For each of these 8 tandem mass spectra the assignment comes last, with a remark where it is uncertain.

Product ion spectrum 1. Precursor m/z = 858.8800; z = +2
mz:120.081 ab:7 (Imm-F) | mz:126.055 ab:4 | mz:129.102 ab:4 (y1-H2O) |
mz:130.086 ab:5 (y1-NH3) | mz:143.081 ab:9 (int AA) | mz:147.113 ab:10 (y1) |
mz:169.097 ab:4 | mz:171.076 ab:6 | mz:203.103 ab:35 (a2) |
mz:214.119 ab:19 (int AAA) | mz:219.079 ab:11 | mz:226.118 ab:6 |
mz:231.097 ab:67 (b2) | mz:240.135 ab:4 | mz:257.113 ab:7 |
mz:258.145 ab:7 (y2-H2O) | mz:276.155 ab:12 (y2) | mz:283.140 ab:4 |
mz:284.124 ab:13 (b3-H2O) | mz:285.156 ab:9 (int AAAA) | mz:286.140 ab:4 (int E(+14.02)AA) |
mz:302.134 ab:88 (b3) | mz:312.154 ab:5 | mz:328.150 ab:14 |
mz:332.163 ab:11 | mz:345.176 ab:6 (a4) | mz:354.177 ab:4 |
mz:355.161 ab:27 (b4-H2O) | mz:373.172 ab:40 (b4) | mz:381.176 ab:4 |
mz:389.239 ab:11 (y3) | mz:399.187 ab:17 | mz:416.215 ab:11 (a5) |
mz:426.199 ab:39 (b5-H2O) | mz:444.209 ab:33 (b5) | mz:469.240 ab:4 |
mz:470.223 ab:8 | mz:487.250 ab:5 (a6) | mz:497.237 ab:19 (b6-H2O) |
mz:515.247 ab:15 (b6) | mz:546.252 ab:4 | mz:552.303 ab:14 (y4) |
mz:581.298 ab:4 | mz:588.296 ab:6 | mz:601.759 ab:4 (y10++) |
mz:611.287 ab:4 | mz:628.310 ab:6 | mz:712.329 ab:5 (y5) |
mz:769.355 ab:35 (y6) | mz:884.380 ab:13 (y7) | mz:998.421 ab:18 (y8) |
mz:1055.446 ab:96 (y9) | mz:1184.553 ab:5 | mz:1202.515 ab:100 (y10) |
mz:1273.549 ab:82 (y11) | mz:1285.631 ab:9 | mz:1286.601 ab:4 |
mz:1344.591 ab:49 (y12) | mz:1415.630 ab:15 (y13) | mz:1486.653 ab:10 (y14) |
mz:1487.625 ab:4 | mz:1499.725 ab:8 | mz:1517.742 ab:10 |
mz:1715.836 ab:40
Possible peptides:
1. SE(+14.02)AAAAFGNDGC(+57.02)YLEK (90%)

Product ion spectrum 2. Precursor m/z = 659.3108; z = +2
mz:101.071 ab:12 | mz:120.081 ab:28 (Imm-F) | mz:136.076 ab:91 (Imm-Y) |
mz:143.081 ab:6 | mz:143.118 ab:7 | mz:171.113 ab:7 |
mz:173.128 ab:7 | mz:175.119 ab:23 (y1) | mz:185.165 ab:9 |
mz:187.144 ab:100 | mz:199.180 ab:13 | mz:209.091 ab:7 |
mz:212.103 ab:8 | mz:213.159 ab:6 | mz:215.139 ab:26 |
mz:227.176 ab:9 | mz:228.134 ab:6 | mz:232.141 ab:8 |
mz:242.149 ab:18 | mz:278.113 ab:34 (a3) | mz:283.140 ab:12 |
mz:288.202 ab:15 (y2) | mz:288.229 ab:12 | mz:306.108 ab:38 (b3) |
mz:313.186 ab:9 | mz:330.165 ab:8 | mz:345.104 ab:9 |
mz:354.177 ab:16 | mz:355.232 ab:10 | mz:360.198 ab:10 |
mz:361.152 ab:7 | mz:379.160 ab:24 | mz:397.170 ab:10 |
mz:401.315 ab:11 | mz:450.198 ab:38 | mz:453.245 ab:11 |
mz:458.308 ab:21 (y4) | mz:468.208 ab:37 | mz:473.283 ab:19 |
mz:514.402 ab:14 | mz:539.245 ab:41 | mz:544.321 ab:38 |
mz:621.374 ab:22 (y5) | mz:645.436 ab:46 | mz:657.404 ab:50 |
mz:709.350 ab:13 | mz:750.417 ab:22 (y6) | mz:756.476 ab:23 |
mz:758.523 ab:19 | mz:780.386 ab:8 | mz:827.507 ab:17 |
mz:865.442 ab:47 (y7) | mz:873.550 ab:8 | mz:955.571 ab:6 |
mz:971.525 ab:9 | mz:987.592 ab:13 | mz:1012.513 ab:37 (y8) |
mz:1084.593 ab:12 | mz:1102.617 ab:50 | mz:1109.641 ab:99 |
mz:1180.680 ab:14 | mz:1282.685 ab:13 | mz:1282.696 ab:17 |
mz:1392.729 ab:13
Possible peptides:
1. (+27.99)-GGYFDEYGIIR (80%)

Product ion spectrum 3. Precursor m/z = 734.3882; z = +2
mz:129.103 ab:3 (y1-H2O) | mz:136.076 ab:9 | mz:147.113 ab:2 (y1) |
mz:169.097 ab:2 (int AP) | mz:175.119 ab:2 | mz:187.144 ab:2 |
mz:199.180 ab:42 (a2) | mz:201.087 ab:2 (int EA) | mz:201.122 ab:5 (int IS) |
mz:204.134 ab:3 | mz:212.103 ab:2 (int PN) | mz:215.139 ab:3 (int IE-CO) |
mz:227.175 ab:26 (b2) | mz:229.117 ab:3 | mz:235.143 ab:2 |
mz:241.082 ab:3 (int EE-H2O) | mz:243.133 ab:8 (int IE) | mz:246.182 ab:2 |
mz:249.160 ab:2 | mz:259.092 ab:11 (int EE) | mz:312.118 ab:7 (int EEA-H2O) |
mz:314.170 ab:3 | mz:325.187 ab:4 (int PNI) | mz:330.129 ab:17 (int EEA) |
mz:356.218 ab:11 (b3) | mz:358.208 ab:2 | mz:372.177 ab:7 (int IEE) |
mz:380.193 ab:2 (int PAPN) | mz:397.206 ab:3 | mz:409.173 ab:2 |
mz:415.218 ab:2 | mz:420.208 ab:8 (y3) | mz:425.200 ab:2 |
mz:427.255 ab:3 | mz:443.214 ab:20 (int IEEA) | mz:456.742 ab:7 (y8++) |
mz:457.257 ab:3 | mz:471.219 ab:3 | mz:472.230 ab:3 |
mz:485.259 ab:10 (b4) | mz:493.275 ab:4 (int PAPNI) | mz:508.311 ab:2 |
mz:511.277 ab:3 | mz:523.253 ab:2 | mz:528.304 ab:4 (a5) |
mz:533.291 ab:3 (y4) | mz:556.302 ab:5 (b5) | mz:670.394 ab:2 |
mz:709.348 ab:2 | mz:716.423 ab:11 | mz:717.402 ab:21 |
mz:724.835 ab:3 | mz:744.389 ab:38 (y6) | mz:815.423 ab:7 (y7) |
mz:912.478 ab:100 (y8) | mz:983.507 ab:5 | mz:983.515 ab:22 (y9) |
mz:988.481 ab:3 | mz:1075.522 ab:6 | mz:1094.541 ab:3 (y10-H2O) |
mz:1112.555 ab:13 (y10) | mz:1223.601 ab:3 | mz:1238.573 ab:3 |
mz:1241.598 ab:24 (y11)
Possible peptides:
1. IIEEAPAPNISE(+57.02)K (75%)

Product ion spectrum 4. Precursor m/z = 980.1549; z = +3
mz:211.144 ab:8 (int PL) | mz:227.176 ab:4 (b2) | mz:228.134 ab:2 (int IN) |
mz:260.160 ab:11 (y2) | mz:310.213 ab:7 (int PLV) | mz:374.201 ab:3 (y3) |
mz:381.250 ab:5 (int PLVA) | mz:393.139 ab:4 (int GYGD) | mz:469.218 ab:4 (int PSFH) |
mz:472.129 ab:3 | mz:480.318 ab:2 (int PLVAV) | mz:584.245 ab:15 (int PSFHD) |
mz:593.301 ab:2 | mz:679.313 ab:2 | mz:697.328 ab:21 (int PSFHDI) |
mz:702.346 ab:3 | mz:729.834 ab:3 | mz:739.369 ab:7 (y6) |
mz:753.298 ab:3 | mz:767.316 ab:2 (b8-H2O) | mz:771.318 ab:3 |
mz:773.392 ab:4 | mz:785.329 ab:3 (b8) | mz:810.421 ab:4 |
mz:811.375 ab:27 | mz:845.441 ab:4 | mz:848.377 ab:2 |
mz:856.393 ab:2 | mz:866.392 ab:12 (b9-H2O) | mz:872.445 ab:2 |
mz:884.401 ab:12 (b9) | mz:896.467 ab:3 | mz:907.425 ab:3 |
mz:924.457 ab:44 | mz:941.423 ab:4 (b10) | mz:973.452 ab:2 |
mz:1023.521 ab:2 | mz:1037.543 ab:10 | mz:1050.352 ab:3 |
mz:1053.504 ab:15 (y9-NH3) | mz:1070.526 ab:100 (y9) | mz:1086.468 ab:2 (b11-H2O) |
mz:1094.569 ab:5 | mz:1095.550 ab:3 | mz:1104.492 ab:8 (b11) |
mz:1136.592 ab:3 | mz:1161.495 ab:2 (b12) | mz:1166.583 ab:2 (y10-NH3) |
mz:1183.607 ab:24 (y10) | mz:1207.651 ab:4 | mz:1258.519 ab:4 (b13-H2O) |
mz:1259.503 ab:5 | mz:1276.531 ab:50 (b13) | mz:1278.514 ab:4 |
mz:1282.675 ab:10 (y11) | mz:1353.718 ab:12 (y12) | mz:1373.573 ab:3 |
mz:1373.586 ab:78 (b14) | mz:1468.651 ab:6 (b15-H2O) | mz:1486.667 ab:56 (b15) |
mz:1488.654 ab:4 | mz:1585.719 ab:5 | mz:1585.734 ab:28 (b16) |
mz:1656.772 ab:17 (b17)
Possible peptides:
1. LLSDDGD(-18.01)SVGYGDPLVAVLPSFHDINIQ (30%)
2. LLSDD(-18.01)GDSVGYGDPLVAVLPSFHDINIQ (25%)
3. LLSD(-18.01)DGDSVGYGDPLVAVLPSFHDINIQ (25%)

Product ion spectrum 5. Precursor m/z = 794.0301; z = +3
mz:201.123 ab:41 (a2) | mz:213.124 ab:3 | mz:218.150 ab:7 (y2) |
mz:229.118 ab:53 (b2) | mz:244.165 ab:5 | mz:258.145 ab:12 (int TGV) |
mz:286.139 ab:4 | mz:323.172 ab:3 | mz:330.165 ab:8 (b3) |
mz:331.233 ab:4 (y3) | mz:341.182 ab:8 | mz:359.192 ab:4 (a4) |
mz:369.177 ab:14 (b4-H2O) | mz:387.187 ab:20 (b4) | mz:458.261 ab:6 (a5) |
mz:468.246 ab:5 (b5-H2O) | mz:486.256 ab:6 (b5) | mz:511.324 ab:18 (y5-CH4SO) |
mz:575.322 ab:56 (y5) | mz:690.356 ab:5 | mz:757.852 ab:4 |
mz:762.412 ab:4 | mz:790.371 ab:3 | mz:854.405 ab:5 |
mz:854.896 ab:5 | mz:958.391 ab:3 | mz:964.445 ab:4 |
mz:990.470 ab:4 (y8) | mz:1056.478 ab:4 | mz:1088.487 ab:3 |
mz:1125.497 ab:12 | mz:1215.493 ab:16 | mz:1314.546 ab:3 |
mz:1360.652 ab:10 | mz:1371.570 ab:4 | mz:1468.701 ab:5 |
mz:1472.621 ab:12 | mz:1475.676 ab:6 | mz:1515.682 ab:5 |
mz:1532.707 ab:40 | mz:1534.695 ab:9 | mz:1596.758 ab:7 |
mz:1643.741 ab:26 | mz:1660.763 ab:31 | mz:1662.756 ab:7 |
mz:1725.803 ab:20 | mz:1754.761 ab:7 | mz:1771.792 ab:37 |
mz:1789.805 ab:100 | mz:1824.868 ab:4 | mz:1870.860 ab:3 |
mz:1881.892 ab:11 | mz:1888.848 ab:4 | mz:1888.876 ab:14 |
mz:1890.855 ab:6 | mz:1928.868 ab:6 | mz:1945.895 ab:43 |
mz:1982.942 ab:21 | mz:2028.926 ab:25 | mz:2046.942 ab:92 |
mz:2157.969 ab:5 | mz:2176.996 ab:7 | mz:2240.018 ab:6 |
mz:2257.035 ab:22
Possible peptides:
1. VETGVE(+57.02)QGDTVSMHYDPM(+15.99)IAK (25%)
2. VETGVEQGDTVSM(+57.02)HYDPM(+15.99)IAK (10%)

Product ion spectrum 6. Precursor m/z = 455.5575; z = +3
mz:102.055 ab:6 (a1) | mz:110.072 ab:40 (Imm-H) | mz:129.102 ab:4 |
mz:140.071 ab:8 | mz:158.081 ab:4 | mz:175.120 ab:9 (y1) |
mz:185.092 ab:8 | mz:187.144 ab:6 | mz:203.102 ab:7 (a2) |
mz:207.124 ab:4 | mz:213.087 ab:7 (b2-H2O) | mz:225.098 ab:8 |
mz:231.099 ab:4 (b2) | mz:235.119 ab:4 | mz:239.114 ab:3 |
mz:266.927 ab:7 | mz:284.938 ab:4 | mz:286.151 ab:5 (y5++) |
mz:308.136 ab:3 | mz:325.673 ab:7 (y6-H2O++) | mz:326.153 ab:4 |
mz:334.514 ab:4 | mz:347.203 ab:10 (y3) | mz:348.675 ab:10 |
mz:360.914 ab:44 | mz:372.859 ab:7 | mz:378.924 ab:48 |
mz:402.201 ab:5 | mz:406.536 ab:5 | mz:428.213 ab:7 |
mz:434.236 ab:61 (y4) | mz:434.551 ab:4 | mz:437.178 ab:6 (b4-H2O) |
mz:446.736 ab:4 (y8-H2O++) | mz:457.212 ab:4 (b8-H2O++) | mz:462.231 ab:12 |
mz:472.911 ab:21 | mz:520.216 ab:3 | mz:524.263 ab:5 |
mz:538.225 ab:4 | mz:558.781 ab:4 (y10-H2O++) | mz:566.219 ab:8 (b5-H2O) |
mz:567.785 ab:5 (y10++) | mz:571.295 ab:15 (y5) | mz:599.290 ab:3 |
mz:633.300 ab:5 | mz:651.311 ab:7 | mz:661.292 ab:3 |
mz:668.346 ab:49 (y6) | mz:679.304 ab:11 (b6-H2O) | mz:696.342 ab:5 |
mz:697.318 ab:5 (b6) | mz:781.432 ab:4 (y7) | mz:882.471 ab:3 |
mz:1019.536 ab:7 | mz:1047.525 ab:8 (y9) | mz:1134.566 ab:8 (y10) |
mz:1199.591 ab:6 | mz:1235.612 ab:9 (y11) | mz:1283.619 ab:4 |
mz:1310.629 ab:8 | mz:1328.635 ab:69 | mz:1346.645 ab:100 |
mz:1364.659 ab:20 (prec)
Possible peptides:
1. ETSHT(+27.99)LPHSATR (80%)
2. ETS(+27.99)HTLPHSATR (10%)

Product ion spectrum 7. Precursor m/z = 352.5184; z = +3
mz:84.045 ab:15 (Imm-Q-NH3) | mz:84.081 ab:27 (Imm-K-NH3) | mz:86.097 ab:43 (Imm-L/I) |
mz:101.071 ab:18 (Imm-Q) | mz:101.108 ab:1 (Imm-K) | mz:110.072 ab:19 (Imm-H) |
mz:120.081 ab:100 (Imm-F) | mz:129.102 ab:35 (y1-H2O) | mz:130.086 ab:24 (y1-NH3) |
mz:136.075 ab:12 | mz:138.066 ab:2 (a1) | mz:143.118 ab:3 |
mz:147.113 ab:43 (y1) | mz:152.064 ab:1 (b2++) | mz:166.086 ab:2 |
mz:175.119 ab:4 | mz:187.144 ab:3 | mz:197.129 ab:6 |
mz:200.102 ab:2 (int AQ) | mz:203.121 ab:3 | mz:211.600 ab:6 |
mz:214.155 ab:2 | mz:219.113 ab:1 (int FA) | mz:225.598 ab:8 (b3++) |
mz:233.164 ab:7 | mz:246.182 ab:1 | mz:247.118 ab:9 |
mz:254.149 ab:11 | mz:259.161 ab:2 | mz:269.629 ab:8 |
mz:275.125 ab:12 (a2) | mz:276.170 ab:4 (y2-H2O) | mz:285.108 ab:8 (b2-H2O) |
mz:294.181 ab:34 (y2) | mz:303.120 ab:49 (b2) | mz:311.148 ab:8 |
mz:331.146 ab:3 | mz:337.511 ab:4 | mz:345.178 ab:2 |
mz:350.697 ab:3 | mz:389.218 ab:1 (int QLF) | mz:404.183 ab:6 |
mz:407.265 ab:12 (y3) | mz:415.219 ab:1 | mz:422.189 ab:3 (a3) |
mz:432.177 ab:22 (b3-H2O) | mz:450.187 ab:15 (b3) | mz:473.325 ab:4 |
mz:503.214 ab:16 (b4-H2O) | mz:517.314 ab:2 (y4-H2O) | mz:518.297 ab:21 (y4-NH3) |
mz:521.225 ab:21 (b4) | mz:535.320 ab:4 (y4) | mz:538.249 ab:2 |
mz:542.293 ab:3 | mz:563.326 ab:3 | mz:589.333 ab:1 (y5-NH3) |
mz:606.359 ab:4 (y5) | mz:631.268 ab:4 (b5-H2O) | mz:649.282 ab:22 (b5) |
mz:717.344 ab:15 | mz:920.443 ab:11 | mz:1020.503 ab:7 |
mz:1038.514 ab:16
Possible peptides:
1. (+27.99)-HHFAQLFK (90%)

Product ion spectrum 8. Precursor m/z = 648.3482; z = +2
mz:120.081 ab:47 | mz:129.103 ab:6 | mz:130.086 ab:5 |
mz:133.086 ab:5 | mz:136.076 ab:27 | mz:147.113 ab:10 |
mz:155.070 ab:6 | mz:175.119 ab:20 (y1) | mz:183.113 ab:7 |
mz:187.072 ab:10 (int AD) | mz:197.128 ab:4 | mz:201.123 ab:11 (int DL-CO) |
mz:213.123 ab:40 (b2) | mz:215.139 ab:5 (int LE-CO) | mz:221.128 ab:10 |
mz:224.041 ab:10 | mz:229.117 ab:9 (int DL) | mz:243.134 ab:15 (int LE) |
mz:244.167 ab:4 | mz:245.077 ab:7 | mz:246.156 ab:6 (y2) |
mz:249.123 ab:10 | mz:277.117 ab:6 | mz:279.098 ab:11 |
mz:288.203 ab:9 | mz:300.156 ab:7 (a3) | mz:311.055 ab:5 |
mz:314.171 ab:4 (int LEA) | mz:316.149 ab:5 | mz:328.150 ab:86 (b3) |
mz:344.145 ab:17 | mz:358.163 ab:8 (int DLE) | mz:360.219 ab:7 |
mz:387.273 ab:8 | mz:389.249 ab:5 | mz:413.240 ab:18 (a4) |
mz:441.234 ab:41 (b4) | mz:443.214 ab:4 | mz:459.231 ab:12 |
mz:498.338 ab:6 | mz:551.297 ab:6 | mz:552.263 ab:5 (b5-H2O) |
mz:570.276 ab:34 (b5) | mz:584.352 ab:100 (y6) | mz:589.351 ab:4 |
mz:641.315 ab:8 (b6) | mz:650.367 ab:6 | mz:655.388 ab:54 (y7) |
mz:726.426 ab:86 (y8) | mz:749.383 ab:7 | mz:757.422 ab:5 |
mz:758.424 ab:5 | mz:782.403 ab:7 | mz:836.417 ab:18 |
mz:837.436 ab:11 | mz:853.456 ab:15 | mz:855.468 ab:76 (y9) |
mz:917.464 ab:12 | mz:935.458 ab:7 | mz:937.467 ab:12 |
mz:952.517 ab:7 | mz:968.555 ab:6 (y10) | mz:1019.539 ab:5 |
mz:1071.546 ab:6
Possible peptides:
1. (+27.99)-LADLEAAPAAVAR (85%)

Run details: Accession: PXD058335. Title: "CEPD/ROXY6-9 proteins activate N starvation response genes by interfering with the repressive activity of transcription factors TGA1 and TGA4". Sample organism: Arabidopsis thaliana. Digestion: trypsin. Spectra were acquired on Q Exactive HF. Note that fragments of known charge are reported as if singly charged.